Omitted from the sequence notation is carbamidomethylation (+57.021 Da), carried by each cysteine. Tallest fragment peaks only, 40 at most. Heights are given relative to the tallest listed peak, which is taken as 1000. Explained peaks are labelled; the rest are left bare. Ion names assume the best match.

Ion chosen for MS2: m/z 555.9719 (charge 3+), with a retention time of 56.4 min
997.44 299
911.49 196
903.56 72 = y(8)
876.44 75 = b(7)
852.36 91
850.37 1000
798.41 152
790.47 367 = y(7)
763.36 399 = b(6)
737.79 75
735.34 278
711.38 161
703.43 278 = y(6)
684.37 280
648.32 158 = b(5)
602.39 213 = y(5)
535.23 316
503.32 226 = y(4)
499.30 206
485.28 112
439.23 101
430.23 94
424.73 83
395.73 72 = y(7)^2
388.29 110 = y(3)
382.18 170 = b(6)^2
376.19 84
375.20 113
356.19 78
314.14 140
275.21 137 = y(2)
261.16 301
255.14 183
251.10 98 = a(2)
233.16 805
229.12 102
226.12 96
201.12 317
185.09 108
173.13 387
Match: YDKQIDLSTVDLKK [very strong]
Mods: none
Chemical formula: C74H124N18O25
Calculated mass: 1664.8985 Da
Precursor mass error: -2.8 ppm
Share of listed intensity explained: 28%
Cleavages seen: 8 of 13
Precursor neutral mass: 1664.894 Da
Probable co-eluting peptide: LFDSICNNK, 2+, precursor 555.76. Ions: b(2) (261.16), y(3) (375.20), b(3) (376.19), y(4) (535.23), y(6) (735.34), b(7) (850.37), y(8) (997.44)

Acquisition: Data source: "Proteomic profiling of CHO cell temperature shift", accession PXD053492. In terms of species, the sample is from Cricetulus griseus. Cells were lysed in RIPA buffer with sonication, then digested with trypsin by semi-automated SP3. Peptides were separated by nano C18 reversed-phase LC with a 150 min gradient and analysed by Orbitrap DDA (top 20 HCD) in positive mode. The sample: strain: CHO-K1 (monoclonal antibody producing); material: cells; medium: SFM-II; treatment: temperature shift to 31 °C. Enzymatic digestion was performed using trypsin. Instrument and fragmentation method: Orbitrap Eclipse, HCD.